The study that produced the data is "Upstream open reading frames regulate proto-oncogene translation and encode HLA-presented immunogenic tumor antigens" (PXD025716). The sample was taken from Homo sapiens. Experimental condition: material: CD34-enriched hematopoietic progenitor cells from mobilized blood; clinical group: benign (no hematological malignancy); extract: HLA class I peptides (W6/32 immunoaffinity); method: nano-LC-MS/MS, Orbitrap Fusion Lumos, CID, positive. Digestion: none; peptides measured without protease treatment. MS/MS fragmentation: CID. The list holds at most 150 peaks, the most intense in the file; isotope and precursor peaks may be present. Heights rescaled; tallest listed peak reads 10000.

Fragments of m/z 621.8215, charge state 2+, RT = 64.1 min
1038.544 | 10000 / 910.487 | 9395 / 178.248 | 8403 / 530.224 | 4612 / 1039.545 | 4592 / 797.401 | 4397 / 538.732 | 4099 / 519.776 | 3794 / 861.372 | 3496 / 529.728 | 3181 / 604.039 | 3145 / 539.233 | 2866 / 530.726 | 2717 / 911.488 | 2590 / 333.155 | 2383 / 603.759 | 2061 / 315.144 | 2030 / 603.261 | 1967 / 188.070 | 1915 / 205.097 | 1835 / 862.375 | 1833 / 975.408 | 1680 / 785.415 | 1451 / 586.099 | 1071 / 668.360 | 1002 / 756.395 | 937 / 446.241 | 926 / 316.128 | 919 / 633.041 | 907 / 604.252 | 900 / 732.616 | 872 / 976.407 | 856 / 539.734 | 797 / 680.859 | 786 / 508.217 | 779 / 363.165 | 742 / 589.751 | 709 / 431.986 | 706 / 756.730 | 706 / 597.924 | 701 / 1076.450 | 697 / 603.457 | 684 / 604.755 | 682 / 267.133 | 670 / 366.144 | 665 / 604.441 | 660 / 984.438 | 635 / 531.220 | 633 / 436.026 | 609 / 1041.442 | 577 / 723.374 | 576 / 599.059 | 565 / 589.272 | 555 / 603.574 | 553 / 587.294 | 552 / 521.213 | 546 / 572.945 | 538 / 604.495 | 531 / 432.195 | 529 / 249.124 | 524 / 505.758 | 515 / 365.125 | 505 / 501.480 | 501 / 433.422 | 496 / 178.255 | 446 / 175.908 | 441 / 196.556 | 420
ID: AEEKPIEIQW
Conf.: almost certain, 99%
Other candidates: n/a
Modified residues: none; Chemical formula: C57H87N13O18; Theoretical neutral mass: 1241.6292 Da; Error: -0.6 ppm; Explained intensity: 40%; Bond coverage: 5 of 9; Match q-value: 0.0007; Order not shown by the fragments: A1-K4, P5-I6
Fragment matches: y1 at 205.097, y2-H2O at 315.144, y2-NH3 at 316.128, y2 at 333.155, y3 at 446.241, b9^2+ at 519.776, b6 at 668.360, y6 at 785.415, b7 at 797.401, b8 at 910.487, b8 iso1 at 911.488, b9 at 1038.544, b9 iso1 at 1039.545